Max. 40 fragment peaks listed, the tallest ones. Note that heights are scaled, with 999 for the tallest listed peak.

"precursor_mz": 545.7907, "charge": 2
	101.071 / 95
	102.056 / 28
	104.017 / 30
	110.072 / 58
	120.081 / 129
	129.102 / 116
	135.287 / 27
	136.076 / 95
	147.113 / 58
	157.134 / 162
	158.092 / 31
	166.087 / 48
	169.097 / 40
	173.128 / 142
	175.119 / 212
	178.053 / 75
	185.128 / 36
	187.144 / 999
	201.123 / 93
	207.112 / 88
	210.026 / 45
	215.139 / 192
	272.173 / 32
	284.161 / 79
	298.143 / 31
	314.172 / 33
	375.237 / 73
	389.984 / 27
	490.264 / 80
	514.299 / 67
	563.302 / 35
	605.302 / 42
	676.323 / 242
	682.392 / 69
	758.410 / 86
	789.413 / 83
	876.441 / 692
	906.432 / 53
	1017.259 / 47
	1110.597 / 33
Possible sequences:
- TISIADDSLR, 99%
Mods: none; Molecular formula: C45H79N13O18; Precursor error: +0.2 ppm; Cleavages seen: 6 of 9; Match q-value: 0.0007; Neutral mass: 1089.567 Da
Identified fragments:
	101.071 / 95 = ?
	102.056 / 28 = ?
	104.017 / 30 = ?
	110.072 / 58 = ?
	120.081 / 129 = ?
	129.102 / 116 = ?
	135.287 / 27 = ?
	136.076 / 95 = ?
	147.113 / 58 = ?
	157.134 / 162 = int IA-CO
	158.092 / 31 = y1-NH3
	166.087 / 48 = ?
	169.097 / 40 = ?
	173.128 / 142 = int IS-CO
	175.119 / 212 = y1
	178.053 / 75 = ?
	185.128 / 36 = int IA
	187.144 / 999 = a2
	201.123 / 93 = int IS
	207.112 / 88 = ?
	210.026 / 45 = ?
	215.139 / 192 = b2
	272.173 / 32 = ?
	284.161 / 79 = b3-H2O
	298.143 / 31 = ?
	314.172 / 33 = ?
	375.237 / 73 = y3
	389.984 / 27 = ?
	490.264 / 80 = y4
	514.299 / 67 = ?
	563.302 / 35 = ?
	605.302 / 42 = ?
	676.323 / 242 = y6
	682.392 / 69 = ?
	758.410 / 86 = ?
	789.413 / 83 = y7
	876.441 / 692 = y8
	906.432 / 53 = ?
	1017.259 / 47 = ?
	1110.597 / 33 = ?

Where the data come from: Peptides were generated by digestion with trypsin. The instrument was Orbitrap Fusion. Fragment m/z values are singly charged equivalents where a charge could be assigned, and as recorded otherwise.